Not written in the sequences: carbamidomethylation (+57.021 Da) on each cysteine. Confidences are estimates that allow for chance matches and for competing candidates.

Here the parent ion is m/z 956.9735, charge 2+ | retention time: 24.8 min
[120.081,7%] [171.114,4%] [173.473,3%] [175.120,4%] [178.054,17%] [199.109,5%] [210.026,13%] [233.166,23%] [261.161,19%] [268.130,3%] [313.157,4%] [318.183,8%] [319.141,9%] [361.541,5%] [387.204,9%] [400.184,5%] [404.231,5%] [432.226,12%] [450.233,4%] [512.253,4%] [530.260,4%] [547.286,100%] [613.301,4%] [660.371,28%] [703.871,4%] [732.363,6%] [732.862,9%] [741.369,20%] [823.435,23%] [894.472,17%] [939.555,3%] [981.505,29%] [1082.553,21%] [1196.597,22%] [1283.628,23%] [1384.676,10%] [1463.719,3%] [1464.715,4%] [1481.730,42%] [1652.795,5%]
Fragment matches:
175.120 → y1 +R
450.233 → y4 +SST
547.286 → y5 +P
660.371 → y6 +L
823.435 → y7 +Y
894.472 → y8 +A
981.505 → y9 +S
1082.553 → y10 +T
1196.597 → y11 +N
1283.628 → y12 +S
1384.676 → y13 +T
1481.730 → y14 +P
741.369 → y14²⁺
1652.795 → y16 +GN
261.161 → b2 +LF
318.183 → b3 +G
432.226 → b4 +N
1463.719 → b14
530.260 → y5-NH3
1464.715 → y14-NH3
732.363 → y14-H2O²⁺
732.862 → y14-NH3²⁺
512.253 → b5-NH3
613.301 → b6-NH3
233.166 → a2
404.231 → a4
171.114 → int(PT-CO)
199.109 → int(PT)
319.141 → int(FGN)
400.184 → int(NPTS)
120.081 → immonium F
Best match: LFGNPTSNTSAYLPSSTR (confidence 0.99)
PTMs: none
Formula: C83H129N23O29
Calculated mass: 1911.9327 Da
Intensity explained: 89%
Bonds covered: 14 of 17
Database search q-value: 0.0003
Species: Kuenenia stuttgartiensis
Order not fixed by the main ion series: L1-F2, S15-T17

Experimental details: The sample was obtained from Candidatus Kuenenia stuttgartensis. Sample details: run type: fraction series; strain: CSTR1; material: cell extract; extract: size exclusion fraction F3 (0.5 mL); fraction: F3. Digestion protease: trypsin. Acquisition: HCD on Orbitrap Fusion.